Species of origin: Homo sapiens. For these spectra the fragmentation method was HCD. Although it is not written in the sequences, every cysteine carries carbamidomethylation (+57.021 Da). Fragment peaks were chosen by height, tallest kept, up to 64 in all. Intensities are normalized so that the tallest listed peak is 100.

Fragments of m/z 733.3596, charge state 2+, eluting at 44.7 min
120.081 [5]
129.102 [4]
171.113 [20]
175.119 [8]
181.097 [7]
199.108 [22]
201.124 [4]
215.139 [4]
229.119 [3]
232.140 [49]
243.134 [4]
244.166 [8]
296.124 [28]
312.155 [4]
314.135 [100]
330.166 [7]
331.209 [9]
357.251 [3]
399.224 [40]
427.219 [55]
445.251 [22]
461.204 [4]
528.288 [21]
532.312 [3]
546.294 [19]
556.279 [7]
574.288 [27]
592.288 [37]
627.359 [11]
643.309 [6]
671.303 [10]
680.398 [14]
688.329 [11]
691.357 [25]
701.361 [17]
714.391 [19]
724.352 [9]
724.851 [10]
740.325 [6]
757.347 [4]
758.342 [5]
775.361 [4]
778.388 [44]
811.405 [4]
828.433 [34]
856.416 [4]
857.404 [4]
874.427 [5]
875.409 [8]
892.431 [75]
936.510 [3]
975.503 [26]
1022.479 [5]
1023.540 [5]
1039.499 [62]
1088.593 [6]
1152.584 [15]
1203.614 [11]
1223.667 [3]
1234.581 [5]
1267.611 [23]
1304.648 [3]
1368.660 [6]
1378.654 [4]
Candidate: PTDLFNSVM[Oxidation]NVGR, confident
Mods: oxidation on M9 | Monoisotopic mass: 1464.7031 Da | Matched intensity: 92% | Neutral mass: 1464.705 Da | Residues whose order the peaks leave open: none
Peak assignments:
120.081,imm. F
171.113,a(2)
175.119,y(1)
181.097,b(2)-H2O
199.108,b(2)
201.124,internal DL-CO
229.119,internal DL
232.140,y(2)
296.124,b(3)-H2O
312.155,internal TDL-H2O
314.135,b(3)
330.166,internal TDL
331.209,y(3)
399.224,a(4)
427.219,b(4)
445.251,y(4)
528.288,y(5)-CH4SO
546.294,a(5)
556.279,b(5)-H2O
574.288,b(5)
592.288,y(5)
627.359,y(6)-CH4SO
671.303,b(6)-NH3
688.329,b(6)
691.357,y(6)
701.361,precursor-CH4SO²⁺
714.391,y(7)-CH4SO
724.352,precursor-H2O²⁺
724.851,precursor-NH3²⁺
757.347,b(7)-H2O
758.342,b(7)-NH3
775.361,b(7)
778.388,y(7)
828.433,y(8)-CH4SO
856.416,b(8)-H2O
857.404,b(8)-NH3
874.427,b(8)
875.409,y(8)-NH3
892.431,y(8)
975.503,y(9)-CH4SO
1022.479,y(9)-NH3
1039.499,y(9)
1152.584,y(10)
1203.614,y(11)-CH4SO
1234.581,b(11)
1267.611,y(11)
1368.660,y(12)